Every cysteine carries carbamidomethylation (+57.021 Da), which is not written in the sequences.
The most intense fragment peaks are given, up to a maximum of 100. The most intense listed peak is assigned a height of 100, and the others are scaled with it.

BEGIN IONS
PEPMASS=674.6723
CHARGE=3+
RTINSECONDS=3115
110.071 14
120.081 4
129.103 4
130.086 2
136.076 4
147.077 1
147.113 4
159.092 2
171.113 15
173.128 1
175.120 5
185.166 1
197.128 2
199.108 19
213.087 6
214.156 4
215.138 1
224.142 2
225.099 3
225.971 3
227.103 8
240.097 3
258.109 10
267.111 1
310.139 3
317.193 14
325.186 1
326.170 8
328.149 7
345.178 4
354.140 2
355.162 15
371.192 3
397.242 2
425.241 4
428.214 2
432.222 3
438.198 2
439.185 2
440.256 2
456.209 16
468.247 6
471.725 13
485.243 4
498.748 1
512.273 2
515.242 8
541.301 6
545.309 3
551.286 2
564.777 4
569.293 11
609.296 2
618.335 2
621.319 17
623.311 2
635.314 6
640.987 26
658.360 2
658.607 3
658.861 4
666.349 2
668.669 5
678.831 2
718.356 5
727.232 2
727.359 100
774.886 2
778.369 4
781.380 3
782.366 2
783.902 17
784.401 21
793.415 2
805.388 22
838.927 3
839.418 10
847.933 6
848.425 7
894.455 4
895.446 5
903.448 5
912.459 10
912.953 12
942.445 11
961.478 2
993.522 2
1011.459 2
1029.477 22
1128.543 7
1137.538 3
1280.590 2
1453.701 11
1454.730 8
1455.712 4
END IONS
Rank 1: TPEQIPDLVSHEMIDAAR, very high
Mods: none; Monoisotopic mass: 2020.9888 Da; Explained intensity: 82%; Bonds covered: 15 of 17; Measured neutral mass: 2020.995 Da
Explained peaks: 175.120 [y1], 317.193 [y3], 432.222 [y4], 545.309 [y5], 805.388 [y7], 942.445 [y8], 471.725 [y8(2+)], 1029.477 [y9], 515.242 [y9(2+)], 1128.543 [y10], 564.777 [y10(2+)], 621.319 [y11(2+)], 678.831 [y12(2+)], 1453.701 [y13], 727.359 [y13(2+)], 783.902 [y14(2+)], 847.933 [y15(2+)], 912.459 [y16(2+)], 640.987 [y17(3+)], 199.108 [b2], 328.149 [b3], 456.209 [b4], 569.293 [b5], 666.349 [b6], 781.380 [b7], 894.455 [b8], 993.522 [b9], 1011.459 [y9-18], 718.356 [y13-18(2+)], 774.886 [y14-18(2+)], 838.927 [y15-18(2+)], 839.418 [y15-17(2+)], 903.448 [y16-18(2+)], 310.139 [b3-18], 438.198 [b4-18], 439.185 [b4-17], 551.286 [b5-18], 171.113 [a2], 428.214 [a4], 541.301 [a5], 668.669 [p-18(3+)], 213.087 [PD internal], 225.099 [SH internal], 227.103 [PE internal], 240.097 [EQ-18 internal], 258.109 [EQ internal], 267.111 [HE internal], 326.170 [IPD internal], 354.140 [SHE internal], 355.162 [PEQ internal], 371.192 [EQI internal], 425.241 [PDLV internal], 468.247 [PEQI internal], 512.273 [PDLVS internal], 110.071 [imm(H)], 784.401 [y14(2+) M+1]

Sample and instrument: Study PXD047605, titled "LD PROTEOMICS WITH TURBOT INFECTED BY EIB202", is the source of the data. The biological source of the sample is Scophthalmus maximus. Sample details: material: liver lipid droplets; time: 48 hours post-injection; treatment: PBS injection (control). Digestion: trypsin. MS instrument: Q Exactive HF | fragmentation: HCD.